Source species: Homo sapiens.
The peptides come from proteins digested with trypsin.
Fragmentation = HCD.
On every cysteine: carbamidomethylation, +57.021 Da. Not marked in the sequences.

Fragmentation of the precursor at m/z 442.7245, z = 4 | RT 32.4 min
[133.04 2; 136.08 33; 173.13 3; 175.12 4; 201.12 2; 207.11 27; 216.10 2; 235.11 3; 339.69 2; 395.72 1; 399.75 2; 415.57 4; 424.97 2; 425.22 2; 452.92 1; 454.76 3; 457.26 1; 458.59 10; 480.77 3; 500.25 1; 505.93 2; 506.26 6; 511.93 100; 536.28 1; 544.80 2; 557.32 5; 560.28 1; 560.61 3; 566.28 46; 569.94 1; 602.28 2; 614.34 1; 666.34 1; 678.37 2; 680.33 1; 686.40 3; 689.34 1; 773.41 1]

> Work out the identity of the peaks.
175.12: y1 | 395.72: y6++ | 480.77: y8++ | 544.80: y9++ | 415.57: y10+++ | 458.59: y11+++ | 511.93: y12+++ | 566.28: y13+++ | 424.97: y13++++ | 235.11: b2 | 773.41: y6-NH3 | 536.28: y9-NH3++ | 614.34: y10-NH3++ | 678.37: y11-H2O++ | 207.11: a2 | 173.13: internal-LS-CO | 201.12: internal-LS | 133.04: imm(C(cam)) | 136.08: imm(Y) | 425.22: y13++++ isotope

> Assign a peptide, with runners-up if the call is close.
AYCERQGLSMRQIR
ID confidence: 0.99